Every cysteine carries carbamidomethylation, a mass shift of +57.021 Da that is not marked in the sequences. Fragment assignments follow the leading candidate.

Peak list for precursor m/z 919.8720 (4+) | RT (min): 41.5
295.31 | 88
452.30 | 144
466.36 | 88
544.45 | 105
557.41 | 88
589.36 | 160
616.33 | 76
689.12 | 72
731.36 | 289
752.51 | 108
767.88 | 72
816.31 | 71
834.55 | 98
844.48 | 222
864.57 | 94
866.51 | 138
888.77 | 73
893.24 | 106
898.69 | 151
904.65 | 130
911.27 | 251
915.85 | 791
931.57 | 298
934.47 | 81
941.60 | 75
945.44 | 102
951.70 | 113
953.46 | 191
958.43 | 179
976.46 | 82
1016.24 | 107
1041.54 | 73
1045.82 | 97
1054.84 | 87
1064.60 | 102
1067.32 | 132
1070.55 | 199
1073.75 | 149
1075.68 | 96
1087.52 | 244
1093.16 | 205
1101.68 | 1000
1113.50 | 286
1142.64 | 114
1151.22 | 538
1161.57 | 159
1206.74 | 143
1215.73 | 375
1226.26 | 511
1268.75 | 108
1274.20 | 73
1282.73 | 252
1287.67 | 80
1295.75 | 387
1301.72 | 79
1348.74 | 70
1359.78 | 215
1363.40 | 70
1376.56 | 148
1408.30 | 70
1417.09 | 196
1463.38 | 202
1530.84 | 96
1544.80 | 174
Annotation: y5(2+) at 295.31, y4 at 452.30, b9(2+) at 544.45, y9(2+) at 557.41, y5 at 589.36, b5 at 616.33, b11(2+) at 689.12, b6 at 731.36, y6 at 752.51, y19(3+) at 767.88, b7 at 844.48, y7 at 866.51, b15(2+) at 888.77, y15(2+) at 951.70, y8 at 953.46, b8 at 958.43, y16(2+) at 1016.24, b9 at 1087.52, y18(2+) at 1101.68, y9 at 1113.50, y19(2+) at 1151.22, b19(2+) at 1161.57, y20-H2O(2+) at 1206.74, y20(2+) at 1215.73, b20(2+) at 1226.26, b21(2+) at 1282.73, y21(2+) at 1295.75, b11 at 1376.56, y23-H2O(2+) at 1408.30, y23(2+) at 1417.09, b24(2+) at 1463.38, b25(2+) at 1544.80
Candidate: GRNCQDINECEVGNECRDDEICSNYHGGYR
P(correct): 99%
Runners-up: none
Calculated mass: 3675.4580 Da; Share of listed intensity explained: 61%; Backbone bonds with an ion: 18 of 29; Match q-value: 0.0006; Protein: EGF-containing fibulin-like extracellular matrix protein 1 isoform X1 (EFEMP1, A0ABM5FCV2); Location: 284-313; Precursor neutral mass: 3675.459 Da

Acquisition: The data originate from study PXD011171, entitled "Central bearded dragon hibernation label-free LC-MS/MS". The sample was sourced from Pogona vitticeps. Tissue homogenized in RIPA buffer with protease inhibitors, trypsin digestion, nanoLC C18 60 min gradient, Orbitrap Fusion Lumos positive DDA, HCD with ion-trap MS2, label-free quantification, Mascot search. Protein digestion was performed with trypsin. For these measurements the instrument was Orbitrap Fusion Lumos. Fragments were measured at unit resolution, so match them within 0.5 m/z.